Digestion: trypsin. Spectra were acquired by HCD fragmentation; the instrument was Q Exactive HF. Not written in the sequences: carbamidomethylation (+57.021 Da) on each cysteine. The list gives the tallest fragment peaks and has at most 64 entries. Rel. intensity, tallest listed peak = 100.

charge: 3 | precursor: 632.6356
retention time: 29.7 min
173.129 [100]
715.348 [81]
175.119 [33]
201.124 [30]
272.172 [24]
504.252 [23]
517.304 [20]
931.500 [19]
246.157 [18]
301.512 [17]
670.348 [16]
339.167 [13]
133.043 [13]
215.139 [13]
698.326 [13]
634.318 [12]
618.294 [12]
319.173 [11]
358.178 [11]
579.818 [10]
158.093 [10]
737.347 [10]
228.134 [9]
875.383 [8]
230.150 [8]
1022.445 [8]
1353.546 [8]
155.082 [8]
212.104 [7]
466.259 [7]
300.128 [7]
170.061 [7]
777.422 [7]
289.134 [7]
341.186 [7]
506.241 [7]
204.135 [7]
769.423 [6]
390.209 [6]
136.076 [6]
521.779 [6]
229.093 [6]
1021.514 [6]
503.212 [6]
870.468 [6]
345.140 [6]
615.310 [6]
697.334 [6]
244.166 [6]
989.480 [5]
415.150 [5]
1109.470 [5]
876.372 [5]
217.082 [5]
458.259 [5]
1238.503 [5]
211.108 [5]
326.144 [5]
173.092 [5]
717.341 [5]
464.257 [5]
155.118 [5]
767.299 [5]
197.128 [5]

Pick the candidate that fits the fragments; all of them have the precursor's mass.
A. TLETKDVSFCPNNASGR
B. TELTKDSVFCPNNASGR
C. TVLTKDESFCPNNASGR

Choice C (TVLTKDESFCPNNASGR). The counts of b and y ions that match are 12 for A, 10 for B and 14 for C.

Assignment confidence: almost certain, 99%
Ions assigned: {"y1": 175.119, "y3": 319.173, "y4": 390.209, "y5": 504.252, "y6": 618.294, "y7": 715.348, "y7++": 358.178, "y8": 875.383, "y9": 1022.445, "y10": 1109.470, "y11": 1238.503, "y12": 1353.546, "b2": 201.124, "b9": 1021.514, "y1-NH3": 158.093, "y7-H2O": 697.334, "y7-NH3": 698.326, "y9-NH3++": 503.212, "a2": 173.129, "int(LT-H2O)": 197.128, "int(PN)": 212.104, "int(LT)": 215.139, "int(ES)": 217.082, "int(NN)": 229.093, "int(TK)": 230.150, "int(NNA)": 300.128, "int(PNN)": 326.144, "int(LTKD)": 458.259, "imm(C(cam))": 133.043}